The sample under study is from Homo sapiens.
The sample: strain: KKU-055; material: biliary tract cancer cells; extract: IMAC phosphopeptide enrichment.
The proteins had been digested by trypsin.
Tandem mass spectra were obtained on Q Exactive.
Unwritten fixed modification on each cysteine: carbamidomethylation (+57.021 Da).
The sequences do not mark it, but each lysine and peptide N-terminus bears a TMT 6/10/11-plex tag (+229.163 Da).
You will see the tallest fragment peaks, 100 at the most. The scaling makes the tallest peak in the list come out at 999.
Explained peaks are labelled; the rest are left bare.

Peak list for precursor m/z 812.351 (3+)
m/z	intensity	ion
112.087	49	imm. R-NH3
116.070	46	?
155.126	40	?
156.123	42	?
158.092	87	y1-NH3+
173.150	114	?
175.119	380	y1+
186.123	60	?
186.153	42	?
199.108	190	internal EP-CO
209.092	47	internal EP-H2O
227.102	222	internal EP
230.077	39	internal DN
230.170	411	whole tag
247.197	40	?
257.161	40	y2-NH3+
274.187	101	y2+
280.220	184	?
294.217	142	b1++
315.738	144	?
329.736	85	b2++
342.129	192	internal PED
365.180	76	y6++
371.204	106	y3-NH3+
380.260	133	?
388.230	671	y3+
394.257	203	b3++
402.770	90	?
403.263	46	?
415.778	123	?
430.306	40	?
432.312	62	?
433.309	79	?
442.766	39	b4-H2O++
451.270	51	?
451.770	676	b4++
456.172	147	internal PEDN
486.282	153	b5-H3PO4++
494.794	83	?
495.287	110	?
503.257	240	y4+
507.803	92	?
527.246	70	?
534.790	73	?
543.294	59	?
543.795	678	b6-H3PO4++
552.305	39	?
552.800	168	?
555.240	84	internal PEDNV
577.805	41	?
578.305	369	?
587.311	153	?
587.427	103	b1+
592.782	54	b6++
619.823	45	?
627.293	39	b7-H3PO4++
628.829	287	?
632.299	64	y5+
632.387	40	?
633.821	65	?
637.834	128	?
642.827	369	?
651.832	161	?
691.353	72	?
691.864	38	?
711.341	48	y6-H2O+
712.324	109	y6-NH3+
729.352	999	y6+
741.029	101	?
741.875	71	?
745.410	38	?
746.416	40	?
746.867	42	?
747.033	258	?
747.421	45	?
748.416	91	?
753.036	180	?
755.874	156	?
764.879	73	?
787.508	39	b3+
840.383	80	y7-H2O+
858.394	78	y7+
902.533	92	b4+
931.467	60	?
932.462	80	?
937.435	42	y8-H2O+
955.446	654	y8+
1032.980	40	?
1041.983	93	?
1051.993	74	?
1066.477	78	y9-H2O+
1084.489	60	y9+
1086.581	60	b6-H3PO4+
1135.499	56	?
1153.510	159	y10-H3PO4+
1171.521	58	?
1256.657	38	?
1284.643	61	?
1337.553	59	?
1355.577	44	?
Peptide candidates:
  KAEDS(+79.97)DS(+79.97)EPEPEDNVR	confident
Molecular formula: C88[13C]8H155N23[15N]2O44P2
Intensity explained: 58%
Backbone bonds with an ion: 14 of 15
Measured neutral mass: 2434.031 Da